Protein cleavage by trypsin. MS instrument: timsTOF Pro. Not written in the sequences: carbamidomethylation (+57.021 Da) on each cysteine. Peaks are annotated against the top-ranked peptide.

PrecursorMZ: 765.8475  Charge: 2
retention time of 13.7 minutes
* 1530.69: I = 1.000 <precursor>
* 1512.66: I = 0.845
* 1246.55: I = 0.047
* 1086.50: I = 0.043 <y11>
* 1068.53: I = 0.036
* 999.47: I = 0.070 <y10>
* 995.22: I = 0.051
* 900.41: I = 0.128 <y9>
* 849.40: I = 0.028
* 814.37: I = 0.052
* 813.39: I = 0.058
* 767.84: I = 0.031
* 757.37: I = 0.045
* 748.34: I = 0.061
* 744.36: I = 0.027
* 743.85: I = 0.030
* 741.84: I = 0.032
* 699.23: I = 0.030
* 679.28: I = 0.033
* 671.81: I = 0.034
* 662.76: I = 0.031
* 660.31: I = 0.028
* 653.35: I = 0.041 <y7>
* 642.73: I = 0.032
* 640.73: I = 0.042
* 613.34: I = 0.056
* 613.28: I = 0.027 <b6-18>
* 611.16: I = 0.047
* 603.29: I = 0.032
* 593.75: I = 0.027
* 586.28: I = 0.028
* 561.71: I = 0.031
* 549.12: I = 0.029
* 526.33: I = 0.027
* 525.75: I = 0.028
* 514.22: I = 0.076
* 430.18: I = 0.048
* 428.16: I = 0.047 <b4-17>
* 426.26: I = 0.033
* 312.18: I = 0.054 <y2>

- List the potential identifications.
  * QGVCSVSCGGGVAHR (confidence 99%)

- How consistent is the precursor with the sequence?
  The calculated m/z equals 765.8486; accordingly, the error equals -1.5 ppm.

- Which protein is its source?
  Peptidase M12B domain-containing protein (adamts13, A0A8C7QCI8, Oncorhynchus mykiss), residues 1090 to 1104; the same sequence is also encoded elsewhere (other genes: 2).

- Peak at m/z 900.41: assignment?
  The ion observed at m/z 900.41 is y9. It represents the last 9 residues (SCGGGVAHR), charge 1+.